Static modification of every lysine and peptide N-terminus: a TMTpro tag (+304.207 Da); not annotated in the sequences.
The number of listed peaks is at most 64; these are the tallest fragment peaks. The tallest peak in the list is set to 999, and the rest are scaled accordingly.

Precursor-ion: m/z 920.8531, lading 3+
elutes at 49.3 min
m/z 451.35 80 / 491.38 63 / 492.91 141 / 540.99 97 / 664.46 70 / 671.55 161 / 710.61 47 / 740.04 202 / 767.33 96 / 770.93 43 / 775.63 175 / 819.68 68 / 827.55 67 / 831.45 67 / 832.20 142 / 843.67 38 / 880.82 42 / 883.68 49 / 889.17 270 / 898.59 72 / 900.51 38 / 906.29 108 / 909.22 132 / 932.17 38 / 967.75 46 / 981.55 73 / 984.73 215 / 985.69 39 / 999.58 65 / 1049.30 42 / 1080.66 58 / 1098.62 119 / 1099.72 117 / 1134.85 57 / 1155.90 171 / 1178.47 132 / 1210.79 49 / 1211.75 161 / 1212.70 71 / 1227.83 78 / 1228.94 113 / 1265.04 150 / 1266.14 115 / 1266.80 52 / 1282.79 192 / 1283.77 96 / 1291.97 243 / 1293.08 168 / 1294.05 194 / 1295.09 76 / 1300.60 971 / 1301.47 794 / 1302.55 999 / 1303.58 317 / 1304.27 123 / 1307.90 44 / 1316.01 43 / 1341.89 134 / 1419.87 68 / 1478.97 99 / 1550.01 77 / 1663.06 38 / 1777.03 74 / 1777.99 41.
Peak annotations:
451.35 → y1
883.68 → y2
984.73 → y3
492.91 → y3++
1099.72 → y4
1227.83 → y5
1341.89 → y6
671.55 → y6++
1478.97 → y7
740.04 → y7++
1550.01 → y8
775.63 → y8++
1663.06 → y9
832.20 → y9++
932.17 → y11++
1049.30 → y13++
1134.85 → y15++
1178.47 → y16++
664.46 → b4
827.55 → b5
898.59 → b6
999.58 → b7
1098.62 → b8
1211.75 → b9
1282.79 → b10
1419.87 → b11
710.61 → b11++
831.45 → b13++
1777.03 → b14
889.17 → b14++
1155.90 → b16++
1210.79 → y5-NH3
981.55 → b7-H2O
1080.66 → b8-H2O
540.99 → b8-H2O++
985.69 → y3 M+1
1212.70 → b9 M+1
1283.77 → b10 M+1
1777.99 → b14 M+1
Match: TSGNYATVIAHNQDTKK
How sure: 0.99
Modified residues: only the fixed ones; Calculated monoisotopic mass: 2759.5388 Da; Matched intensity: 44%; Precursor neutral mass: 2759.537 Da; Order taken from the database: G3-N4

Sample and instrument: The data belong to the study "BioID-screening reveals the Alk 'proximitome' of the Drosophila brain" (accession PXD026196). The sample comes from Drosophila melanogaster. Sample details: material: larval brain; extract: streptavidin pull-down of biotinylated proteins. Peptides were produced with trypsin as the protease. The instrument was Orbitrap Fusion Lumos, and the fragmentation method was CID. Low-resolution MS/MS; allow 0.5 m/z on fragment masses.